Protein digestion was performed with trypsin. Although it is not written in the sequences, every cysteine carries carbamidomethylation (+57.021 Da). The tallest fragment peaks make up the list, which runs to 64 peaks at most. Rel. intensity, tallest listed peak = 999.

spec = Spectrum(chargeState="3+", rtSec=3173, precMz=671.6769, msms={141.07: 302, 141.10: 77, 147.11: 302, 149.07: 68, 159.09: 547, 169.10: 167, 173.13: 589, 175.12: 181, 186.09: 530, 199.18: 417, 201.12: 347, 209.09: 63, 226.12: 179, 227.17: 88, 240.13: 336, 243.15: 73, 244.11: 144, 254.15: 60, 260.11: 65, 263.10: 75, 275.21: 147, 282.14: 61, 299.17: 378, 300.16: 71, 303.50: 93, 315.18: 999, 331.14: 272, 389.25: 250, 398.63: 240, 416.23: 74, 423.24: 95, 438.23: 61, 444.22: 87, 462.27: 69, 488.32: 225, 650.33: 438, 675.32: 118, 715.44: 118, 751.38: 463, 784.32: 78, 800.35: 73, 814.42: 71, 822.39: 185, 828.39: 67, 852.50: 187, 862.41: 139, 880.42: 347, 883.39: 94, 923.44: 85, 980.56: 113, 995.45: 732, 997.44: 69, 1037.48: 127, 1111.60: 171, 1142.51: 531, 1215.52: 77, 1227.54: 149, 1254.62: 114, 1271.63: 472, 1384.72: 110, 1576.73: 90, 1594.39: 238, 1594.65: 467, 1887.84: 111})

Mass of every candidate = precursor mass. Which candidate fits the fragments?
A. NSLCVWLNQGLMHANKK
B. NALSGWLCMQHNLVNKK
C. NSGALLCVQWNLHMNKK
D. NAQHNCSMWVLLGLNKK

(B)
Match counts for b and y ions: 4 for A, 13 for B, 3 for C and 4 for D.

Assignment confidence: 99%
Marked peaks: 147.11 (y1); 275.21 (y2); 389.25 (y3); 488.32 (y4); 715.44 (y6); 852.50 (y7); 980.56 (y8); 1111.60 (y9); 1271.63 (y10); 1384.72 (y11); 814.42 (y13^2); 186.09 (b2); 299.17 (b3); 1254.62 (y10-NH3); 282.14 (b3-NH3); 331.14 (SGW internal); 444.22 (LSGW internal); 159.09 (imm(W))